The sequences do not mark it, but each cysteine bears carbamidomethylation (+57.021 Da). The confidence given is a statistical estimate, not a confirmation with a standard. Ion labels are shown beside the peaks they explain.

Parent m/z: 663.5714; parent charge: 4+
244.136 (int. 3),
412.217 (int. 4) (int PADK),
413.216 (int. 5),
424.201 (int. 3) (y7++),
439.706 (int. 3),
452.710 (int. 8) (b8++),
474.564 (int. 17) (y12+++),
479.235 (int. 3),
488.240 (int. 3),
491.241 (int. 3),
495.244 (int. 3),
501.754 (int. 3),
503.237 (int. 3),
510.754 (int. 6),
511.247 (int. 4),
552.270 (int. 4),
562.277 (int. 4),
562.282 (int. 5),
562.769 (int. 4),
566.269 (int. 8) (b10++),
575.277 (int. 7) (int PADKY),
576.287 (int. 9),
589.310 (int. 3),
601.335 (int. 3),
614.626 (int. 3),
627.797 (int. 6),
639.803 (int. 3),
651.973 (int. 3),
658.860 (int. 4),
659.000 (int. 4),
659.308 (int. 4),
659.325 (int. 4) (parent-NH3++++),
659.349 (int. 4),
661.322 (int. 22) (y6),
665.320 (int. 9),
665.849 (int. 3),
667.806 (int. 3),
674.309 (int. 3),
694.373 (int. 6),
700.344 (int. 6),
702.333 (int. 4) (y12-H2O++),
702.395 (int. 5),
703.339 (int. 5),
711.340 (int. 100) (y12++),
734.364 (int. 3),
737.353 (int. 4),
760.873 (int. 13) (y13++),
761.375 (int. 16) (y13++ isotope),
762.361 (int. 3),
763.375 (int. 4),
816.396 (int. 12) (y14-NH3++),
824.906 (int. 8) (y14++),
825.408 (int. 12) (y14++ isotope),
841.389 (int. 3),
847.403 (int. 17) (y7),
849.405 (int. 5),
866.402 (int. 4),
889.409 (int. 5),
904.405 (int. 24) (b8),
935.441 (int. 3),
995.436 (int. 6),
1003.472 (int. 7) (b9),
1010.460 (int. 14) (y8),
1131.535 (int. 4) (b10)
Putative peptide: IEKDTMGEVQVPADKYWGAQTER
P(correct): 0.90
Also possible: n/a
Molecular formula: C115H179N31O39S | Calculated mass: 2650.2697 Da | Mass error: -5.0 ppm | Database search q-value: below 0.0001 | Stretches of unproven order: I1-E8, P12-K15, G18-R23

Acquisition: This sample is of Flavobacterium sp. F52 origin. The sample: material: whole cells; medium: minimal A medium with glucose. Digestion enzyme: trypsin. Instrument for these spectra: Orbitrap Fusion.